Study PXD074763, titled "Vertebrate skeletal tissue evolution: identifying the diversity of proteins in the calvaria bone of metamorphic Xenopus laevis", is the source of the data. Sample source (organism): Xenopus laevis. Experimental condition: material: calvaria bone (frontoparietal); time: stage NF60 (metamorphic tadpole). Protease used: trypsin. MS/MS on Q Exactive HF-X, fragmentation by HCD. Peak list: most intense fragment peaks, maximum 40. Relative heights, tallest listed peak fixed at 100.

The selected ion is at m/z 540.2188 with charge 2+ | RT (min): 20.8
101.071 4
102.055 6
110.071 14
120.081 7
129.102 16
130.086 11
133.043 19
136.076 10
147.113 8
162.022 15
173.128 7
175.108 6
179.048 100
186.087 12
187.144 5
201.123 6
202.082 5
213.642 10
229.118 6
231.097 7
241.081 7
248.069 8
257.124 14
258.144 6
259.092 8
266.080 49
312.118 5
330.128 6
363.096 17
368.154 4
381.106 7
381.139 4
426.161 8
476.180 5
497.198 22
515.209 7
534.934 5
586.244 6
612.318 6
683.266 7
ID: EEANAALDSC(cam), secure
Elemental formula: C41H66N12O20S | Matched intensity: 68% | Backbone bonds with an ion: 7 of 9 | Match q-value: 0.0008 | Observed mass: 1078.423 Da
Annotation: 102.055 -> a1 | 133.043 -> imm(C(cam)) | 179.048 -> y1 | 186.087 -> int(AN) | 201.123 -> int(LD-28) | 229.118 -> int(LD) | 231.097 -> a2 | 241.081 -> b2-18 | 248.069 -> y2-18 | 257.124 -> int(ANA) | 259.092 -> b2 | 266.080 -> y2 | 312.118 -> b3-18 | 330.128 -> b3 | 363.096 -> y3-18 | 381.106 -> y3 | 426.161 -> b4-18 | 476.180 -> y4-18 | 497.198 -> b5-18 | 515.209 -> b5 | 586.244 -> b6